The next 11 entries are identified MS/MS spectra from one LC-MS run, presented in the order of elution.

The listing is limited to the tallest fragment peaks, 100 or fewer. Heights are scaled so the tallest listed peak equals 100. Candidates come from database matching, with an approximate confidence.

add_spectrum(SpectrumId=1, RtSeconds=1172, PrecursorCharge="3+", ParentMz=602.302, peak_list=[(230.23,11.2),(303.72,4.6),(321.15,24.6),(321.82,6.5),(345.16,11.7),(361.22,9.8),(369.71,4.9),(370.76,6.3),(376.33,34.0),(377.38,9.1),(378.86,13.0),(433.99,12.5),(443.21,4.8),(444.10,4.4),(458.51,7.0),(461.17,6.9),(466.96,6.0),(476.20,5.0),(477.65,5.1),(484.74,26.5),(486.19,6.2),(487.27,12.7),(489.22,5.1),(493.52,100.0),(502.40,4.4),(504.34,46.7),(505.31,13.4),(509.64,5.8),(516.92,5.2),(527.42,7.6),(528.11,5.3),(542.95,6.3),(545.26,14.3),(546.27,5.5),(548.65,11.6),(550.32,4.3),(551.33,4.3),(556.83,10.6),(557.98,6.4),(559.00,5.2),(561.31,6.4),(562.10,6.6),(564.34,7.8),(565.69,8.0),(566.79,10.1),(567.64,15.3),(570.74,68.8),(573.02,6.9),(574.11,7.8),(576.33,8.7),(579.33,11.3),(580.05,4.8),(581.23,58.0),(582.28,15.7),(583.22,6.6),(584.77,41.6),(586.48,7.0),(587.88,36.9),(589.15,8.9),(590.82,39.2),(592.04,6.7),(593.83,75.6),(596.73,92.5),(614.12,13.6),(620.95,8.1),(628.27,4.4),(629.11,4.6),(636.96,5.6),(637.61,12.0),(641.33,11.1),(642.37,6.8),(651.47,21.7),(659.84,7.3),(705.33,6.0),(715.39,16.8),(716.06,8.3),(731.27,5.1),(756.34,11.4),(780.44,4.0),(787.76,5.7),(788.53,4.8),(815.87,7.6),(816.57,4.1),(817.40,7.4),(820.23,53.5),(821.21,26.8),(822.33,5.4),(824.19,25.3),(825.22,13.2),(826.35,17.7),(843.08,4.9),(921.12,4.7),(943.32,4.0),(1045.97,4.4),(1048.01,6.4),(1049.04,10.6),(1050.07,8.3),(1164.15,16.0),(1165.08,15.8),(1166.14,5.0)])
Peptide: (+229.16)-DMQTDTQDHQK(+229.16)
Match confidence: high
Alternative assignments: none close
Elemental formula: C68[13C]8H123N19[15N]2O27S
Bonds covered: 8 of 10
From protein: NCK-interacting protein with SH3 domain (NCKIPSD, Q9NZQ3)
Residues: 490-500
Organism: Homo sapiens
Measured neutral mass: 1803.884 Da
Fragment ions:
* 376.33 = y1+
* 504.34 = y2+
* 641.33 = y3+
* 321.15 = y3++
* 756.34 = y4+
* 378.86 = y4++
* 493.52 = y6++
* 345.16 = b1+
* 476.20 = b2+
* 705.33 = b4+
* 820.23 = b5+
* 651.47 = b9++
* 715.39 = b10++
* 487.27 = y2-NH3+
* 576.33 = a3+
* 377.38 = y1+ iso1
* 505.31 = y2+ iso1
* 821.21 = b5+ iso1

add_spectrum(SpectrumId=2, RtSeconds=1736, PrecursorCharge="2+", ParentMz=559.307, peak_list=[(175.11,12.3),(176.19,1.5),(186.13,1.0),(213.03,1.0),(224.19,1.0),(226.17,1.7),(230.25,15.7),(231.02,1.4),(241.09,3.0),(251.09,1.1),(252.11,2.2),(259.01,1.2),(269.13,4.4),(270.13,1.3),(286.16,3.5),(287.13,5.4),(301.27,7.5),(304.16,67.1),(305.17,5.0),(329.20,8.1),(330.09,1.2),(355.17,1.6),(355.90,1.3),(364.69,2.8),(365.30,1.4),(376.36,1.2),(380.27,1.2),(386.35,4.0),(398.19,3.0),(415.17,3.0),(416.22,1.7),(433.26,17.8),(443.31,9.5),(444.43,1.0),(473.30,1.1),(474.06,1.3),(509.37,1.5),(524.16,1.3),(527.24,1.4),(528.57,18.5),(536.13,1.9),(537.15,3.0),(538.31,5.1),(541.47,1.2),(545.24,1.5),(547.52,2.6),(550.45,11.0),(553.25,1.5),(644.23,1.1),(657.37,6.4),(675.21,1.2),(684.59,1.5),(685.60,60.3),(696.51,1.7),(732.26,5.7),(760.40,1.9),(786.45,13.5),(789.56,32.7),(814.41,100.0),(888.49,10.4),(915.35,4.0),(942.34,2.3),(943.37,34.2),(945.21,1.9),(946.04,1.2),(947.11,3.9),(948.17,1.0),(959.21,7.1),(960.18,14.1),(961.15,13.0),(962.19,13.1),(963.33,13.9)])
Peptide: (+229.16)-VGGLEEER
Match confidence: high
Alternative assignments: none close
Elemental formula: C44[13C]4H81N12[15N]O17
Bonds covered: 6 of 7
From protein: Amyloid beta precursor like protein 2 (APLP2, Q06481)
Residues: 671-678
Organism: Homo sapiens
Measured neutral mass: 1116.599 Da
Fragment ions:
* 175.11 = y1+
* 304.16 = y2+
* 433.26 = y3+
* 732.26 = y6+
* 789.56 = y7+
* 329.20 = b1+
* 386.35 = b2+
* 443.31 = b3+
* 685.60 = b5+
* 814.41 = b6+
* 943.37 = b7+
* 286.16 = y2-H2O+
* 287.13 = y2-NH3+
* 538.31 = b4-H2O+
* 301.27 = a1+
* 786.45 = a6+
* 550.45 = precursor-H2O++
* 444.43 = b3+ iso1

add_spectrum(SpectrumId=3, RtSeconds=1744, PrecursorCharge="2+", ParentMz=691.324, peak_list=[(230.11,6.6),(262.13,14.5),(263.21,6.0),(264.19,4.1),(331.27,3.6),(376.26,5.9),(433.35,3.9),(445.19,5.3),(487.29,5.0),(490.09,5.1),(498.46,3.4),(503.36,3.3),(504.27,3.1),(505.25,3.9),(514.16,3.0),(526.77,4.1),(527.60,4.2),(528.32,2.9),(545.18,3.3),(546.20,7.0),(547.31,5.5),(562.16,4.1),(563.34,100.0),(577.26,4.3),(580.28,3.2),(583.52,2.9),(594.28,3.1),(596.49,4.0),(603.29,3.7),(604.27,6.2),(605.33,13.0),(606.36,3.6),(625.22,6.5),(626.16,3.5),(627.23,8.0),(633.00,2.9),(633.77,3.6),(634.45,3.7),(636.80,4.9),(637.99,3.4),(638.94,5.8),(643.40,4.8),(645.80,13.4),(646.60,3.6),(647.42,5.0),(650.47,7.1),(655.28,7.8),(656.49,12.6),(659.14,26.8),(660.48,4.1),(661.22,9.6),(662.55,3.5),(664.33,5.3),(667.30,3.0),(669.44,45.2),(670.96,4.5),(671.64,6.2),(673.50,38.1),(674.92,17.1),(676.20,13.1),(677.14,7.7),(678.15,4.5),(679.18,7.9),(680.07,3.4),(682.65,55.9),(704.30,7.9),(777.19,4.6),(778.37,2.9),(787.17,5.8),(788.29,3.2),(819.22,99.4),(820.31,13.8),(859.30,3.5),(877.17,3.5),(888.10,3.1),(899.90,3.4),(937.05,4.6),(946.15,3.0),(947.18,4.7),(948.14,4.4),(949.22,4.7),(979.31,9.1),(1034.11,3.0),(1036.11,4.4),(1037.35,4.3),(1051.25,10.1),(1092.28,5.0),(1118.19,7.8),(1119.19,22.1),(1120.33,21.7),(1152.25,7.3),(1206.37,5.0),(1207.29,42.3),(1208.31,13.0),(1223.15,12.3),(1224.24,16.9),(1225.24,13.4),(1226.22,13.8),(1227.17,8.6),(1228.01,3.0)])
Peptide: (+229.16)-TNC(+57.02)VDC(+57.02)LDR
Match confidence: high
Alternative assignments: none close
Elemental formula: C51[13C]4H93N16[15N]O20S2
Bonds covered: 8 of 8
From protein: Polyphosphoinositide phosphatase (FIG4, Q92562)
Residues: 484-492
Organism: Homo sapiens
Measured neutral mass: 1380.633 Da
Fragment ions:
* 563.34 = y4+
* 777.19 = y6+
* 1051.25 = y8+
* 445.19 = b2+
* 605.33 = b3+
* 704.30 = b4+
* 819.22 = b5+
* 979.31 = b6+
* 1092.28 = b7+
* 1207.29 = b8+
* 545.18 = y4-H2O+
* 661.22 = y5-NH3+
* 577.26 = a3+
* 676.20 = a4+
* 682.65 = precursor-H2O++
* 606.36 = b3+ iso1
* 778.37 = y6+ iso1
* 820.31 = b5+ iso1
* 1208.31 = b8+ iso1

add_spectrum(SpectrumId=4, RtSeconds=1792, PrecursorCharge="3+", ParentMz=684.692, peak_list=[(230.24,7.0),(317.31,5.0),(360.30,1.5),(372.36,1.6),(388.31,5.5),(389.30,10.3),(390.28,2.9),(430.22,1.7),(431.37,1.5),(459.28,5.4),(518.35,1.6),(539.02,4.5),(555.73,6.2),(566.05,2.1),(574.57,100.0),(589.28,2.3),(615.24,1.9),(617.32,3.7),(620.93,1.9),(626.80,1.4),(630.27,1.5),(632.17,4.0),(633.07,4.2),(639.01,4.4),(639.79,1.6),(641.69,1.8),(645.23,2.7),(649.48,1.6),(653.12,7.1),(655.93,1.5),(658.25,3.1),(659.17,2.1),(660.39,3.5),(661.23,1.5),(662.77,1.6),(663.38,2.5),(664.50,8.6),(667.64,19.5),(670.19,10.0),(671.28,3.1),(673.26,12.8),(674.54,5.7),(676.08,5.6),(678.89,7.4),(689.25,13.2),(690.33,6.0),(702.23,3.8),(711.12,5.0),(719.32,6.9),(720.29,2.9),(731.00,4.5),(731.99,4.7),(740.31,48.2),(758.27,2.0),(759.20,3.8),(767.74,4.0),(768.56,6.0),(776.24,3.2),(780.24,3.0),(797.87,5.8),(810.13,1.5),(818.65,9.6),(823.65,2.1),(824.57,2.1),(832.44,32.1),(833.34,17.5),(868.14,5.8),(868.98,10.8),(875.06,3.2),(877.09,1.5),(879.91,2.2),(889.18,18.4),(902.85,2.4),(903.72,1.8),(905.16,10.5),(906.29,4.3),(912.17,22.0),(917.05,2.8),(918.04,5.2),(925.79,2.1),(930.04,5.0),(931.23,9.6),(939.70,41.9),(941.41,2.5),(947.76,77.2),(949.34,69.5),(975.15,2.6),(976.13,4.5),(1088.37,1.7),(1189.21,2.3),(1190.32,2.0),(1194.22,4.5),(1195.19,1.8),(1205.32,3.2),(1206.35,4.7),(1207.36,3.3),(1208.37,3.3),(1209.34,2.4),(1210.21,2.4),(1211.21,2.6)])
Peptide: (+229.16)-SAADDSEAK(+229.16)SNELTR
Match confidence: high
Alternative assignments: none close
Elemental formula: C78[13C]8H144N22[15N]2O33
Bonds covered: 13 of 14
From protein: Nucleoprotein TPR (TPR, P12270)
Residues: 291-305
Organism: Homo sapiens
Measured neutral mass: 2051.054 Da
Fragment ions:
* 389.30 = y3+
* 632.17 = y5+
* 719.32 = y6+
* 539.02 = y7++
* 574.57 = y8++
* 639.01 = y9++
* 740.31 = y11++
* 317.31 = b1+
* 388.31 = b2+
* 459.28 = b3+
* 689.25 = b5+
* 776.24 = b6+
* 905.16 = b7+
* 667.64 = b9++
* 832.44 = b12++
* 889.18 = b13++
* 939.70 = b14++
* 673.26 = y10-H2O++
* 758.27 = b6-H2O+
* 390.28 = y3+ iso1
* 690.33 = b5+ iso1
* 720.29 = y6+ iso1
* 906.29 = b7+ iso1

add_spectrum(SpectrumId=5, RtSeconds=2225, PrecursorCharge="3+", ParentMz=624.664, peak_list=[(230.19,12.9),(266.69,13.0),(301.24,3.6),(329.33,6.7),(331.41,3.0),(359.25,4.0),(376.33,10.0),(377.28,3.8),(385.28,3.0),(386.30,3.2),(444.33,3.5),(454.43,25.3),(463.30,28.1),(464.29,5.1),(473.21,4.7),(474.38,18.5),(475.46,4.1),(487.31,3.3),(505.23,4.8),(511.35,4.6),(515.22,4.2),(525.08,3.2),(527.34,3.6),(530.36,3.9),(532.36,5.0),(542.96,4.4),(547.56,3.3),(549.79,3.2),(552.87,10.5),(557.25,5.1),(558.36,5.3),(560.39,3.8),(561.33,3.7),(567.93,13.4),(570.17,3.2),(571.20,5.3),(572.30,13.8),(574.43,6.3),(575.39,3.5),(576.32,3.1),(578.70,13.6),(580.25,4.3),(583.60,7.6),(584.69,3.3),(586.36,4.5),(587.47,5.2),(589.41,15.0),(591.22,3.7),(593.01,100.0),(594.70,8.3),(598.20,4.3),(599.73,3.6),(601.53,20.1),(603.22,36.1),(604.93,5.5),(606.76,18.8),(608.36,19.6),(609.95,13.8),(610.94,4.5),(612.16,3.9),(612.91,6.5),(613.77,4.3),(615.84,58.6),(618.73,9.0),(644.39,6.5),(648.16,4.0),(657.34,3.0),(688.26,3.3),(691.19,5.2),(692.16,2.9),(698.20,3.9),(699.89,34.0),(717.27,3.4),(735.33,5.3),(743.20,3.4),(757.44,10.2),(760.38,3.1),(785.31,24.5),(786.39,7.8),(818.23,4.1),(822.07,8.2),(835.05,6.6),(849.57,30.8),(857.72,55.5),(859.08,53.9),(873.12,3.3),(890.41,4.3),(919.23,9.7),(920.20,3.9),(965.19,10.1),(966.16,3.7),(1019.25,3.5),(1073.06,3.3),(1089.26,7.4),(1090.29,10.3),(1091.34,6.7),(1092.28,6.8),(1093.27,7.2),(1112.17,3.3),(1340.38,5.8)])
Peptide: (+229.16)-EDSSSTEFVEK(+229.16)R
Match confidence: high
Alternative assignments: none close
Elemental formula: C74[13C]8H132N18[15N]2O29
Bonds covered: 9 of 11
From protein: Sorting nexin-2 (SNX2, O60749)
Residues: 224-235
Organism: Homo sapiens
Measured neutral mass: 1870.970 Da
Fragment ions:
* 532.36 = y2+
* 266.69 = y2++
* 760.38 = y4+
* 454.43 = y5++
* 612.91 = y8++
* 699.89 = y10++
* 757.44 = y11++
* 359.25 = b1+
* 735.33 = b5+
* 965.19 = b7+
* 606.76 = b9++
* 849.57 = b11++
* 474.38 = b2+ or b7-H2O++
* 618.73 = precursor-H2O+++
* 966.16 = b7+ iso1

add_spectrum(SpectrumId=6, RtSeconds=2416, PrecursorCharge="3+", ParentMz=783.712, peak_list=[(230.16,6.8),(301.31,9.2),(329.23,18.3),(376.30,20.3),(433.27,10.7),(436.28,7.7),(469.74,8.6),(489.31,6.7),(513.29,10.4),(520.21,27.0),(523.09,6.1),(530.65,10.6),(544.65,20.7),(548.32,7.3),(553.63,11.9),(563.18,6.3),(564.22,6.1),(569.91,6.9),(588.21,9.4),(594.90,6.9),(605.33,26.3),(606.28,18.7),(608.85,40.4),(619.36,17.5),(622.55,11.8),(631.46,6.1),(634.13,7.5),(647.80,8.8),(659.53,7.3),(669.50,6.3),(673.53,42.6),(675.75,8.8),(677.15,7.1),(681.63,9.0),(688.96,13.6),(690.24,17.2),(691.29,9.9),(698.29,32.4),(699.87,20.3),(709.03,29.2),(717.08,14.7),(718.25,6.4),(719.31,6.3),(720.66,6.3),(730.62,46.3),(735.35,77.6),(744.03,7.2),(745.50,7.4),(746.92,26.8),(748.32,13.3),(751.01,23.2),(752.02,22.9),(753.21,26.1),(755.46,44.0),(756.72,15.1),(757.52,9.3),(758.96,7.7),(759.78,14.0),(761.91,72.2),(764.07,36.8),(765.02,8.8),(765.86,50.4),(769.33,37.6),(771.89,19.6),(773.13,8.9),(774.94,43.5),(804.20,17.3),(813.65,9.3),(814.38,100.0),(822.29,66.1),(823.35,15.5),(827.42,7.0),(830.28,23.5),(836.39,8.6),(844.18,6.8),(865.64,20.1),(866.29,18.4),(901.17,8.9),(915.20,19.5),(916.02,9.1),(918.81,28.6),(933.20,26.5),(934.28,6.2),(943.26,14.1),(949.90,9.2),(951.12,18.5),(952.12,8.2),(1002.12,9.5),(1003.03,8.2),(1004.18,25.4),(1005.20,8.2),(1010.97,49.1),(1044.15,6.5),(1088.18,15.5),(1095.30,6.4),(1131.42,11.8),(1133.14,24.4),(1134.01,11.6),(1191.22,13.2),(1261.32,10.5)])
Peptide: (+229.16)-VPSPPDEHQEAENAVSSGNR
Match confidence: high
Alternative assignments: none close
Elemental formula: C94[13C]4H154N29[15N]O37
Bonds covered: 13 of 19
From protein: Nucleolar and spindle-associated protein 1 (NUSAP1, Q9BXS6)
Residues: 133-152
Organism: Homo sapiens
Measured neutral mass: 2348.114 Da
Fragment ions:
* 520.21 = y5+
* 690.24 = y7+
* 804.20 = y8+
* 933.20 = y9+
* 1004.18 = y10+
* 1133.14 = y11+
* 1261.32 = y12+
* 631.46 = y12++
* 764.07 = y14++
* 548.32 = y15+++
* 918.81 = y17++
* 1010.97 = y19++
* 329.23 = b1+
* 513.29 = b3+
* 822.29 = b6+
* 951.12 = b7+
* 544.65 = b8++
* 608.85 = b9++
* 673.53 = b10++
* 709.03 = b11++
* 830.28 = b13++
* 865.64 = b14++
* 949.90 = b16-H2O++
* 699.87 = y13++ or b11-H2O++
* 915.20 = b15++ or y9-H2O+
* 1088.18 = b19++ or b8+
* 691.29 = y7+ iso1
* 823.35 = b6+ iso1
* 934.28 = y9+ iso1
* 952.12 = b7+ iso1
* 1005.20 = y10+ iso1
* 1134.01 = y11+ iso1

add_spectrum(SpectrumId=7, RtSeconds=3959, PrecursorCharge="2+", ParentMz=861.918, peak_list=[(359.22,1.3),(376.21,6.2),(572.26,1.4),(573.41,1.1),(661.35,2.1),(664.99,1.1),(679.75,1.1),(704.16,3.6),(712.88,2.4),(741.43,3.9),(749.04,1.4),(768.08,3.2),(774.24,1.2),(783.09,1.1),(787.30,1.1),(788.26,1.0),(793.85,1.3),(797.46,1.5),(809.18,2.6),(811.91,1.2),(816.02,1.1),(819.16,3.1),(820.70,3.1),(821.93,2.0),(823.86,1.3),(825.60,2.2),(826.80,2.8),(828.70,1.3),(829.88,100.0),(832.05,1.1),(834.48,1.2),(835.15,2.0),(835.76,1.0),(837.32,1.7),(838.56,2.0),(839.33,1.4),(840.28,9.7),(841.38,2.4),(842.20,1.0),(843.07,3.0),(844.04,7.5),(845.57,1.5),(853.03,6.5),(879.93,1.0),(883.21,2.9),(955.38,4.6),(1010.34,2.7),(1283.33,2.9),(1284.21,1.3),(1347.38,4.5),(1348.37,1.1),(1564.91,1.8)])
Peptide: (+229.16)-EM(+15.99)FDDVSYDK(+229.16)
Match confidence: fairly high
Alternative assignments: none close
Elemental formula: C70[13C]8H117N13[15N]2O26S
Bonds covered: 4 of 9
From protein: Endoplasmic reticulum aminopeptidase 1 (ERAP1, Q9NZ08)
Residues: 431-440
Organism: Homo sapiens
Measured neutral mass: 1721.821 Da
Fragment ions:
* 376.21 = y1+
* 741.43 = y4+
* 840.28 = y5+
* 955.38 = y6+
* 768.08 = b4+
* 883.21 = b5+
* 1347.38 = b9+
* 841.38 = y5+ iso1
* 1348.37 = b9+ iso1

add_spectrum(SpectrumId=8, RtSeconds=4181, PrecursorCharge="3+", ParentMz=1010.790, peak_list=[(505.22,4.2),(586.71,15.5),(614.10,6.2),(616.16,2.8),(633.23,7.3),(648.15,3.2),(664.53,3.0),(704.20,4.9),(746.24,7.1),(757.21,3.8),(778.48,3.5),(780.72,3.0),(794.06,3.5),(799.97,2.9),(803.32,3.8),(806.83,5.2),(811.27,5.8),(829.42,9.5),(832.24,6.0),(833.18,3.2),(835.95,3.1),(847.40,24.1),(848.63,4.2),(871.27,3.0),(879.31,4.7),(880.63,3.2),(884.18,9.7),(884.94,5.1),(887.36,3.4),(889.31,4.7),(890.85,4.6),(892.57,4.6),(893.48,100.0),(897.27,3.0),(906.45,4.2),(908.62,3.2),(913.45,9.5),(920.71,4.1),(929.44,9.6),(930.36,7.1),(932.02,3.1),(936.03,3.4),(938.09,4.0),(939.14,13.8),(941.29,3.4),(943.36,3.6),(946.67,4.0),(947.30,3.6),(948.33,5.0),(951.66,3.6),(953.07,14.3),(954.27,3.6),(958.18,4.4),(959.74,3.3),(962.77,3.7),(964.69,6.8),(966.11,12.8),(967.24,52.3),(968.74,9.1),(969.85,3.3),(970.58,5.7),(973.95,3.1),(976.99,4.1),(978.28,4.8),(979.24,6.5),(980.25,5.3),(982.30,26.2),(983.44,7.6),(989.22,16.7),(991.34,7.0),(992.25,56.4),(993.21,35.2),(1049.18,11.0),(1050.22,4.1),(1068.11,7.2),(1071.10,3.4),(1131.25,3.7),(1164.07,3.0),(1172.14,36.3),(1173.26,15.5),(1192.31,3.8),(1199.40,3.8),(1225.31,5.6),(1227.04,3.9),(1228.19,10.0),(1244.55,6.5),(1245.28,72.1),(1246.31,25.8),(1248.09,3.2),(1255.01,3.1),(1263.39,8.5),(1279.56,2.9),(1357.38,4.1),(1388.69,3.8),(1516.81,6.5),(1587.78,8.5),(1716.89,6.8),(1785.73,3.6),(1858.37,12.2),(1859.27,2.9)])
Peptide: (+229.16)-C(+57.02)GSGGPGSC(+57.02)PVPQEC(+57.02)VPQDGAAGAGLC(+57.02)R
Match confidence: fairly high
Alternative assignments: none close
Elemental formula: C118[13C]4H197N38[15N]O43S4
Bonds covered: 10 of 27
From protein: Multiple epidermal growth factor-like domains protein 8 (MEGF8, Q7Z7M0)
Residues: 1407-1434
Organism: Homo sapiens
Measured neutral mass: 3029.348 Da
Fragment ions:
* 704.20 = y7+
* 832.24 = y9+
* 947.30 = y10+
* 1172.14 = y12+
* 586.71 = y12++
* 780.72 = y15++
* 893.48 = y17++
* 991.34 = y19++
* 648.15 = b5+
* 889.31 = b8+
* 1049.18 = b9+
* 1245.28 = b11+
* 1858.37 = b16+
* 1263.39 = b24++
* 884.18 = y17-H2O++
* 982.30 = y19-H2O++
* 1228.19 = b23++ or b11-NH3+
* 833.18 = y9+ iso1
* 1050.22 = b9+ iso1
* 1173.26 = y12+ iso1
* 1246.31 = b11+ iso1
* 1859.27 = b16+ iso1

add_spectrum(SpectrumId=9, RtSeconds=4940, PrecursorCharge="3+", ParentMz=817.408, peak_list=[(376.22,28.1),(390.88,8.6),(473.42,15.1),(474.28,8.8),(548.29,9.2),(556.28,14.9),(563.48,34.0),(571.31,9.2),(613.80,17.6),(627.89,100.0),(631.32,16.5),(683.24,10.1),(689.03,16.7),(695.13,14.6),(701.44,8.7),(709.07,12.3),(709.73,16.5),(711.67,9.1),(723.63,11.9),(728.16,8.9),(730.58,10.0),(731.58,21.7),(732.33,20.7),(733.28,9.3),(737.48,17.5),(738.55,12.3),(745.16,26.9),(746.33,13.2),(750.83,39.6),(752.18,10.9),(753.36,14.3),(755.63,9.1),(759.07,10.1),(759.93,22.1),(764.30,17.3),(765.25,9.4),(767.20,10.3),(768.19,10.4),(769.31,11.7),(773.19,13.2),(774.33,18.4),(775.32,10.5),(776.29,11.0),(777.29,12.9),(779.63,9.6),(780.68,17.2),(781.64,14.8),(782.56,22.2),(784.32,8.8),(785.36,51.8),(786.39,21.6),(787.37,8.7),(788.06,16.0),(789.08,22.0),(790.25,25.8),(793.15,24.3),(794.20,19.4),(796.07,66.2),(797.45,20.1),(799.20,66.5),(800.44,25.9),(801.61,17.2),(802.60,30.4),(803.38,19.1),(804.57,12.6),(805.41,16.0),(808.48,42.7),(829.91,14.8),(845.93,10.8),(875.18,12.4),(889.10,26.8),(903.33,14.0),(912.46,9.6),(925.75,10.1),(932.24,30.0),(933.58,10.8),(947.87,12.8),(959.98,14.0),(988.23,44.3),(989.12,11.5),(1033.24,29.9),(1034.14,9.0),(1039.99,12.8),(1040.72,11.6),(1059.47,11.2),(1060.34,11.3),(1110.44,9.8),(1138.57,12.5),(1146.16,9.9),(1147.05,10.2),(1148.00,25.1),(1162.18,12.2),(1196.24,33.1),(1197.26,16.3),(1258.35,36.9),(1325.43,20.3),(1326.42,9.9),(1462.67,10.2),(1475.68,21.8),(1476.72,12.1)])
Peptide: (+229.16)-GLNGAC(+57.02)SVHEYTGTFAGQPVR
Match confidence: high
Alternative assignments: none close
Elemental formula: C103[13C]4H165N30[15N]O33S
Bonds covered: 10 of 20
From protein: DNA topoisomerase 3-beta-1 (TOP3B, O95985)
Residues: 31-51
Organism: Homo sapiens
Measured neutral mass: 2449.202 Da
Fragment ions:
* 875.18 = y8+
* 932.24 = y9+
* 1033.24 = y10+
* 1196.24 = y11+
* 1325.43 = y12+
* 731.58 = y13++
* 889.10 = b7+
* 988.23 = b8+
* 563.48 = b9++
* 627.89 = b10++
* 709.07 = b11++
* 759.93 = b12++
* 788.06 = b13++
* 912.46 = b15++
* 947.87 = b16++
* 1138.57 = b20++
* 750.83 = b12-H2O++
* 989.12 = b8+ iso1
* 1034.14 = y10+ iso1
* 1197.26 = y11+ iso1
* 1326.42 = y12+ iso1

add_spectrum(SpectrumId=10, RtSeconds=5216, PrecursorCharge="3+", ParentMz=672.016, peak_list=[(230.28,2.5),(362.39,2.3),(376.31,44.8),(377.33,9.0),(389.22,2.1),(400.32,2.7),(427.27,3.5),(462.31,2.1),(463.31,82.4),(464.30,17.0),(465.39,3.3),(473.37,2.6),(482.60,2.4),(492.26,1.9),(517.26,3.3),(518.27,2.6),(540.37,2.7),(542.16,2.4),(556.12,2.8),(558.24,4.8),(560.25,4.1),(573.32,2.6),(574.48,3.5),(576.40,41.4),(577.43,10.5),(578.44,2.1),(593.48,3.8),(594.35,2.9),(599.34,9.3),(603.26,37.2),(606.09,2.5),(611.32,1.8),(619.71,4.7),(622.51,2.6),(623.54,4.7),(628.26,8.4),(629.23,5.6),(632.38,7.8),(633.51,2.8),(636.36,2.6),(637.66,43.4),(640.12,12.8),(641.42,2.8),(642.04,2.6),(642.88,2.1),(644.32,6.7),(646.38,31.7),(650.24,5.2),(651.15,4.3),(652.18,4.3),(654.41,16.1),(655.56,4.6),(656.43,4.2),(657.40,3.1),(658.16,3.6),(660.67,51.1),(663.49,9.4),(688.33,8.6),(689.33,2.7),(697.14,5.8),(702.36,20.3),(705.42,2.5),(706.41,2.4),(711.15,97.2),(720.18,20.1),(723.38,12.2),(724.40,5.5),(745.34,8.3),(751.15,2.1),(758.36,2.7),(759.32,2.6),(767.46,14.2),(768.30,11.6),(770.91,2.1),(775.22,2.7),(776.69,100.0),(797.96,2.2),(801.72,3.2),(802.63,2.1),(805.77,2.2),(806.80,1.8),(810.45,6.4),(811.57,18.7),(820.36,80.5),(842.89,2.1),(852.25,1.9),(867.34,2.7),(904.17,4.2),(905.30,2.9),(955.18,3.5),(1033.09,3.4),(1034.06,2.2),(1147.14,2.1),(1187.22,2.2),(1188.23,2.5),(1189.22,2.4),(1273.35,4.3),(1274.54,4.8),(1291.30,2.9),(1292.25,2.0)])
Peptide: (+229.16)-GIC(+57.02)QSEENGSFLSK(+229.16)
Match confidence: high
Alternative assignments: none close
Elemental formula: C80[13C]8H142N20[15N]2O29S
Bonds covered: 9 of 13
Measured neutral mass: 2013.026 Da
Fragment ions:
* 376.31 = y1+
* 463.31 = y2+
* 576.40 = y3+
* 723.38 = y4+
* 810.45 = y5+
* 400.32 = b2+
* 560.25 = b3+
* 688.33 = b4+
* 517.26 = b7++
* 603.26 = b9++
* 646.38 = b10++
* 720.18 = b11++
* 776.69 = b12++
* 820.36 = b13++
* 705.42 = y4-H2O+
* 758.36 = b5-NH3+
* 711.15 = b11-H2O++
* 767.46 = b12-H2O++
* 377.33 = y1+ iso1
* 464.30 = y2+ iso1
* 577.43 = y3+ iso1
* 689.33 = b4+ iso1
* 724.40 = y4+ iso1

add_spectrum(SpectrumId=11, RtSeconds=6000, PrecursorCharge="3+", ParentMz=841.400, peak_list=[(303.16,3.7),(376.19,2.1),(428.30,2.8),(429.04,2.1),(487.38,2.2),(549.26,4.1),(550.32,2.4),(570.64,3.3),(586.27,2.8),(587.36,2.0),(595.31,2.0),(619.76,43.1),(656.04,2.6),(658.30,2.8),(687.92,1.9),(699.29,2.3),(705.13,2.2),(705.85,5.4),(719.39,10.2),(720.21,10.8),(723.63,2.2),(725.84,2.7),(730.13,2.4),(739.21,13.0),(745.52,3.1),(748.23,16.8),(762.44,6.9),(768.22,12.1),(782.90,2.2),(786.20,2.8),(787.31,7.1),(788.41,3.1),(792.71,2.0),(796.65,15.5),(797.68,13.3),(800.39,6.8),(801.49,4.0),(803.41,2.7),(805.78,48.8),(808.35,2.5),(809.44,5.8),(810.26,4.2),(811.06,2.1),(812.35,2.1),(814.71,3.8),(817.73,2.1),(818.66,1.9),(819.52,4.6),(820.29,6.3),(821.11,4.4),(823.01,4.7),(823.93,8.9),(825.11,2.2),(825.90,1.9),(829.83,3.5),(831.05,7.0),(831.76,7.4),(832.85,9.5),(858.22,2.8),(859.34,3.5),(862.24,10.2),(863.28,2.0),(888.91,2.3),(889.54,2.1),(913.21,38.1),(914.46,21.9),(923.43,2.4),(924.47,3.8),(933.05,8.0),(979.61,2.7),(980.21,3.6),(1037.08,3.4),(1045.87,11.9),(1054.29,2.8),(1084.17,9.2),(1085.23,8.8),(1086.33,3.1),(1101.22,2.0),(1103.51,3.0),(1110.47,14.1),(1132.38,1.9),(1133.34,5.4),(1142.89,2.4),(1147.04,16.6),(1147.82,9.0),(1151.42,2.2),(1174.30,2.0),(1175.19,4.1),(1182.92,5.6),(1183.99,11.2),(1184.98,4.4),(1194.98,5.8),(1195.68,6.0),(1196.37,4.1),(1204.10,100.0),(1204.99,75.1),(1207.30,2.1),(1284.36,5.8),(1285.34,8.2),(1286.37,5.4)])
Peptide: (+229.16)-LNDNGGLPPVSVDTEESHDSNP
Match confidence: fairly high
Alternative assignments: none close
Elemental formula: C102[13C]4H165N28[15N]O42
Bonds covered: 5 of 21
From protein: Isoform 2 of Neuronal-specific septin-3 (SEPTIN3, Q9UH03-2)
Residues: 329-350
Organism: Homo sapiens
Measured neutral mass: 2521.178 Da
Fragment ions:
* 805.78 = y15++
* 862.24 = y16++
* 800.39 = b6+
* 913.21 = b7+
* 1045.87 = b18++
* 1147.04 = b20++
* 1204.10 = b21++
* 768.22 = y7-NH3+
* 748.23 = y14-H2O++ or y14-NH3++
* 801.49 = b6+ iso1

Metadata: The biological source of the sample is Homo sapiens. The sample: run type: fraction series; material: hiPSC-derived pancreatic endocrine cells and adult pancreatic islets (mixed in TMT pool); extract: basic pH reversed-phase peptide fraction. Digestion was done with trypsin. The measurements used Orbitrap Fusion as the mass spectrometer and CID for fragmentation. Fragment tolerance: 0.5 m/z.